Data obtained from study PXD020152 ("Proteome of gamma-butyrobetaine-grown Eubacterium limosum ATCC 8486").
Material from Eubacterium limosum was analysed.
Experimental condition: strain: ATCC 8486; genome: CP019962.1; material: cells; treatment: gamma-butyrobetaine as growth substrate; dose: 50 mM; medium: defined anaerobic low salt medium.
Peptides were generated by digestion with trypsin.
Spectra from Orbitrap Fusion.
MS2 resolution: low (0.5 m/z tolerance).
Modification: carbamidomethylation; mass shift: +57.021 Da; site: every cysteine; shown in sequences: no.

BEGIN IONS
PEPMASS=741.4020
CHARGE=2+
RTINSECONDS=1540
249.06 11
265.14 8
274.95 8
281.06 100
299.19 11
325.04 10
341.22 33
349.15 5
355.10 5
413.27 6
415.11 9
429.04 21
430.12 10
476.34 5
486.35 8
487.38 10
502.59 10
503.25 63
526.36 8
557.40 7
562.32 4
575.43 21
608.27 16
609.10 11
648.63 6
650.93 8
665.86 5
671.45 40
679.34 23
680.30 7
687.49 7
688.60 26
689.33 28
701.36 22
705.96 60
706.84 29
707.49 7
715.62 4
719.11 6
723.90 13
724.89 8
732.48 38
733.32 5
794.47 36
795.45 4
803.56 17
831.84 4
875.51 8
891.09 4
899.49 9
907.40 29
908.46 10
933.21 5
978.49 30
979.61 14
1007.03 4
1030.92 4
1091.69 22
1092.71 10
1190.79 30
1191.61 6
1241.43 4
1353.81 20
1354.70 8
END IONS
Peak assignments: 349.15 y3; 608.27 y6; 679.34 y7; 794.47 y8; 907.40 y9; 978.49 y10; 1091.69 y11; 1190.79 y12; 1353.81 y13; 575.43 b5; 688.60 b6; 803.56 b7; 486.35 b4-H2O; 487.38 b4-NH3; 557.40 b5-H2O; 671.45 b6-NH3; 476.34 a4; 732.48 prec-H2O++; 680.30 y7 M+1; 795.45 y8 M+1; 908.46 y9 M+1; 979.61 y10 M+1; 1092.71 y11 M+1; 1191.61 y12 M+1; 1354.70 y13 M+1
Sequence: KYVLALDAGTTSSR
Match probability: 99%
Alternatives: none close
PTMs: none | Calculated monoisotopic mass: 1480.7886 Da | Precursor error: +0.6 ppm | Matched intensity: 43% | Residues whose order the peaks leave open: G9-T11, S12-R14